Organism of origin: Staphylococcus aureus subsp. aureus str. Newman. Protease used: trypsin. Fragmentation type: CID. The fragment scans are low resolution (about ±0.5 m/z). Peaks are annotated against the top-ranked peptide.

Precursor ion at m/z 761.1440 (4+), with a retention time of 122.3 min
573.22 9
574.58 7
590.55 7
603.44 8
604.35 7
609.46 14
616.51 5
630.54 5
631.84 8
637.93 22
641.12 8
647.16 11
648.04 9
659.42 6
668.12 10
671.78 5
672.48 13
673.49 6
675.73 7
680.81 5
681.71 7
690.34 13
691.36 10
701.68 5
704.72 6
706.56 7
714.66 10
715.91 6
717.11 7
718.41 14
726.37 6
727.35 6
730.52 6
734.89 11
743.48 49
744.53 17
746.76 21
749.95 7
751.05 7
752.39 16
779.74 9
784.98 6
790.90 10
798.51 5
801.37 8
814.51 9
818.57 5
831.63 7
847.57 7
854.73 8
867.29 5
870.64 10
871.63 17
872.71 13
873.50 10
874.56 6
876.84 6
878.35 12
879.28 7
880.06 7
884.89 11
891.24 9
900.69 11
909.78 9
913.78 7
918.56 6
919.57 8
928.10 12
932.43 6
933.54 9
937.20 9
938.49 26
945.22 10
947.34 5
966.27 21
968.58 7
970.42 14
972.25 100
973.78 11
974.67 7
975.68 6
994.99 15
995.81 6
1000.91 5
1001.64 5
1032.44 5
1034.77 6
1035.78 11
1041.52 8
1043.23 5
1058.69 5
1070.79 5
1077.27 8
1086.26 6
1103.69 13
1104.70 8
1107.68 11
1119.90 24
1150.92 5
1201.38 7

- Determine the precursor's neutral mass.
  Evaluating 4 × (m/z − 1.00728) gives 3040.547 Da.

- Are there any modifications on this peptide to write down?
  No.

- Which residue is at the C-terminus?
  Lysine, i.e. K.

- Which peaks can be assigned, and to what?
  {"y6": 672.48, "y6+i": 673.49, "y7": 743.48, "y7+i": 744.53, "y8": 871.63, "y17(2+)": 937.20, "y26(3+)": 972.25, "b18(2+)": 1035.78, "b9": 1041.52, "y10": 1103.69, "y10+i": 1104.70}

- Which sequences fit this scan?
  KTSLGYYLDKEFEGHGIMTQAVEALIK 0.99

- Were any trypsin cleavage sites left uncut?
  2 left uncut: after K1 and K10.